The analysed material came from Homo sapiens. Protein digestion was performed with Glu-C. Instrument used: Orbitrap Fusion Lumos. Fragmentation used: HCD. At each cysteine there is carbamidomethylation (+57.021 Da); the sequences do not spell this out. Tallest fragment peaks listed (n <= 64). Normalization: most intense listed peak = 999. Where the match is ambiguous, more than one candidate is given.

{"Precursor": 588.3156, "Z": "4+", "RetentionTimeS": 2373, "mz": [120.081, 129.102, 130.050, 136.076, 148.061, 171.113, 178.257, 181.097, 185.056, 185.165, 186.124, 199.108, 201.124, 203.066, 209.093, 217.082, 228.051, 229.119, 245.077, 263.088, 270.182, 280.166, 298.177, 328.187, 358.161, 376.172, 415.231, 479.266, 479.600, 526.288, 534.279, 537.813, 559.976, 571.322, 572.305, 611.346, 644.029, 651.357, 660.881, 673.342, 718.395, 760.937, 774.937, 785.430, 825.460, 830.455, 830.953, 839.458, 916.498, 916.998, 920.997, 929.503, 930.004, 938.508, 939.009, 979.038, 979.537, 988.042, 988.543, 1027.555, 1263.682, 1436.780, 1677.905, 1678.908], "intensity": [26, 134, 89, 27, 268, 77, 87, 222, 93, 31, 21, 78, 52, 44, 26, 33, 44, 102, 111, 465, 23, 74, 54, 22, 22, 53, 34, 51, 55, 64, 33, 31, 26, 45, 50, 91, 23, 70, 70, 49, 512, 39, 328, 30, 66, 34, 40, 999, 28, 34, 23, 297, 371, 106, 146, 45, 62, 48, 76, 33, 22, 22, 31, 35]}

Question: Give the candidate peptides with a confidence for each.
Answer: TGAGKHVPRAVFVDLEPTVIDE
Reliability: 99%

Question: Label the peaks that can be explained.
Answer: 120.081 imm. F, 130.050 y(1)-H2O, 148.061 y(1), 171.113 int(AV), 181.097 int(PT-H2O), 186.124 int(GK), 199.108 int(PT), 201.124 int(TV), 229.119 int(DL), 245.077 y(2)-H2O, 263.088 y(2), 280.166 int(PTV-H2O), 298.177 int(PTV), 328.187 int(VDL), 358.161 y(3)-H2O, 376.172 y(3), 415.231 b(5), 479.266 b(14)+++, 479.600 b(14)+++ M+1, 526.288 int(PTVID), 534.279 b(6)-H2O, 537.813 b(11)++, 559.976 b(16)+++, 611.346 b(12)++, 651.357 b(7), 660.881 b(13)++, 673.342 y(6), 718.395 b(14)++, 774.937 b(15)++, 830.455 b(16)-H2O++, 830.953 b(16)-NH3++, 839.458 b(16)++, 929.503 b(18)-H2O++, 930.004 b(18)-NH3++, 938.508 b(18)++, 939.009 b(18)++ M+1, 979.038 b(19)-H2O++, 979.537 b(19)-NH3++, 988.042 b(19)++, 988.543 b(19)++ M+1, 1677.905 b(16), 1678.908 b(16) M+1